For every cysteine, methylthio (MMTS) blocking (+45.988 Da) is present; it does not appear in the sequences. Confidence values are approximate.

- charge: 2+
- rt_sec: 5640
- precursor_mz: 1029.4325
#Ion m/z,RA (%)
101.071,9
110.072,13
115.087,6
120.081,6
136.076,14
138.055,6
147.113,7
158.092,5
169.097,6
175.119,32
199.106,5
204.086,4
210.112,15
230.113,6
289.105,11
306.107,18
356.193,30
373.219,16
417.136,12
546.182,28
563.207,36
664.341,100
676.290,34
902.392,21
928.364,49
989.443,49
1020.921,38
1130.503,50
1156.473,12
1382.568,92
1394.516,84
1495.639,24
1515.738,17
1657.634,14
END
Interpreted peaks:
* 175.119 = y1
* 373.219 = y3
* 664.341 = y5
* 928.364 = y7
* 1156.473 = y9
* 1382.568 = y11
* 1495.639 = y12
* 306.107 = b2
* 563.207 = b4
* 676.290 = b5
* 902.392 = b7
* 1130.503 = b9
* 1394.516 = b11
* 158.092 = y1-NH3
* 356.193 = y3-NH3
* 417.136 = b3-NH3
* 546.182 = b4-NH3
* 1020.921 = precursor-NH3^2
* 199.106 = int PT
* 101.071 = imm. Q
* 136.076 = imm. Y
Suggested sequence: CRQEIPEIDCDQYPTR
Reliability: 99%
Modifications: only the fixed ones
Chemical formula: C83H132N24O29S4
Calculated mass: 2056.8475 Da
Share of listed intensity explained: 82%
Cleavages seen: 8 of 15
Organism: Gallus gallus
Measured neutral mass: 2056.850 Da
Order not shown by the fragments: C1-R2, Q3-E4, P6-E7, I8-D9, C10-D11, Q12-Y13, P14-T15

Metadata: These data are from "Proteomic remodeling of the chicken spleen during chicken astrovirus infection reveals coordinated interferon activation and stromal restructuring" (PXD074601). Sampled organism(s): Gallus gallus. Recorded for this sample: strain: specific-pathogen-free White Leghorn; material: spleen; time: 4 days post-infection. The digesting enzyme was trypsin. Spectra from Q Exactive.